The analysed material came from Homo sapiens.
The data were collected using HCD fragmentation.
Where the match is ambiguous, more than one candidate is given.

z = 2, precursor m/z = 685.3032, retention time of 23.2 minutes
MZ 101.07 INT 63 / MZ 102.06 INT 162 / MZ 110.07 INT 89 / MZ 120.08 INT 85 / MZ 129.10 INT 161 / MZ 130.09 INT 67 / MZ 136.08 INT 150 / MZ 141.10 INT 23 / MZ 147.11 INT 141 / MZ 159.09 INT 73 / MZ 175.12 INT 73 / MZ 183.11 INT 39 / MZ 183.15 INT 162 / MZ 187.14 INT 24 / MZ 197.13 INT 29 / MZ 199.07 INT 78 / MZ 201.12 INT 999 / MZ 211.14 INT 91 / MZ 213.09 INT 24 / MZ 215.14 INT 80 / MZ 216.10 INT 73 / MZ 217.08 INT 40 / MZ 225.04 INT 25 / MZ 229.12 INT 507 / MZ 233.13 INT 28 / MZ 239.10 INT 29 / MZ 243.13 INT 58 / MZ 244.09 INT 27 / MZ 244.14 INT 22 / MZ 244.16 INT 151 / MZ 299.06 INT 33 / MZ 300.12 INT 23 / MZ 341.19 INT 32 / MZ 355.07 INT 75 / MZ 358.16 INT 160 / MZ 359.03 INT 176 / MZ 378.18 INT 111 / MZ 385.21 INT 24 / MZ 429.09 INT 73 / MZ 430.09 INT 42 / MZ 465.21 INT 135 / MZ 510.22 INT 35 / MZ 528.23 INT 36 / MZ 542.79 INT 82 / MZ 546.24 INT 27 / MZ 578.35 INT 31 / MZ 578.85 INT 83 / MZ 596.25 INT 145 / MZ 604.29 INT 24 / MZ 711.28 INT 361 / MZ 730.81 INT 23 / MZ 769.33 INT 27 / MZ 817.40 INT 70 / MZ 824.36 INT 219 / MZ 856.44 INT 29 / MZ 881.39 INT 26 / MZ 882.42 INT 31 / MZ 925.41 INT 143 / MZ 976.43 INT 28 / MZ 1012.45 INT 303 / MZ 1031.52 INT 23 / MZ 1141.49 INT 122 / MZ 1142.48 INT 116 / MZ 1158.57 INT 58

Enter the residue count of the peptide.
12 residues long.

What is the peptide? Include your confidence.
DLESTIDMSC(+57.02)AK, very strong, 99%

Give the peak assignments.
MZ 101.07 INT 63 [unassigned] / MZ 102.06 INT 162 [imm(E)] / MZ 110.07 INT 89 [unassigned] / MZ 120.08 INT 85 [unassigned] / MZ 129.10 INT 161 [y1-H2O] / MZ 130.09 INT 67 [y1-NH3] / MZ 136.08 INT 150 [unassigned] / MZ 141.10 INT 23 [unassigned] / MZ 147.11 INT 141 [y1] / MZ 159.09 INT 73 [unassigned] / MZ 175.12 INT 73 [unassigned] / MZ 183.11 INT 39 [unassigned] / MZ 183.15 INT 162 [unassigned] / MZ 187.14 INT 24 [internal TI-CO] / MZ 197.13 INT 29 [internal TI-H2O] / MZ 199.07 INT 78 [internal ES-H2O] / MZ 201.12 INT 999 [a2] / MZ 211.14 INT 91 [unassigned] / MZ 213.09 INT 24 [unassigned] / MZ 215.14 INT 80 [internal TI] / MZ 216.10 INT 73 [unassigned] / MZ 217.08 INT 40 [internal ES] / MZ 225.04 INT 25 [unassigned] / MZ 229.12 INT 507 [b2] / MZ 233.13 INT 28 [unassigned] / MZ 239.10 INT 29 [unassigned] / MZ 243.13 INT 58 [internal LE] / MZ 244.09 INT 27 [unassigned] / MZ 244.14 INT 22 [unassigned] / MZ 244.16 INT 151 [unassigned] / MZ 299.06 INT 33 [unassigned] / MZ 300.12 INT 23 [unassigned] / MZ 341.19 INT 32 [unassigned] / MZ 355.07 INT 75 [unassigned] / MZ 358.16 INT 160 [b3] / MZ 359.03 INT 176 [unassigned] / MZ 378.18 INT 111 [y3] / MZ 385.21 INT 24 [unassigned] / MZ 429.09 INT 73 [unassigned] / MZ 430.09 INT 42 [unassigned] / MZ 465.21 INT 135 [y4] / MZ 510.22 INT 35 [unassigned] / MZ 528.23 INT 36 [b5-H2O] / MZ 542.79 INT 82 [unassigned] / MZ 546.24 INT 27 [b5] / MZ 578.35 INT 31 [unassigned] / MZ 578.85 INT 83 [unassigned] / MZ 596.25 INT 145 [y5] / MZ 604.29 INT 24 [unassigned] / MZ 711.28 INT 361 [y6] / MZ 730.81 INT 23 [unassigned] / MZ 769.33 INT 27 [unassigned] / MZ 817.40 INT 70 [unassigned] / MZ 824.36 INT 219 [y7] / MZ 856.44 INT 29 [unassigned] / MZ 881.39 INT 26 [unassigned] / MZ 882.42 INT 31 [unassigned] / MZ 925.41 INT 143 [y8] / MZ 976.43 INT 28 [unassigned] / MZ 1012.45 INT 303 [y9] / MZ 1031.52 INT 23 [unassigned] / MZ 1141.49 INT 122 [y10] / MZ 1142.48 INT 116 [unassigned] / MZ 1158.57 INT 58 [unassigned]

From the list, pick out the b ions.
b2, b3 and b5.

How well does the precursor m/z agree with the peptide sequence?
We calculate m/z 685.3023, so the error is +1.3 ppm.

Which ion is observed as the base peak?
m/z: 201.12 | Ion: a2 | Description: the first 2 residues (DL), charge 1+, minus CO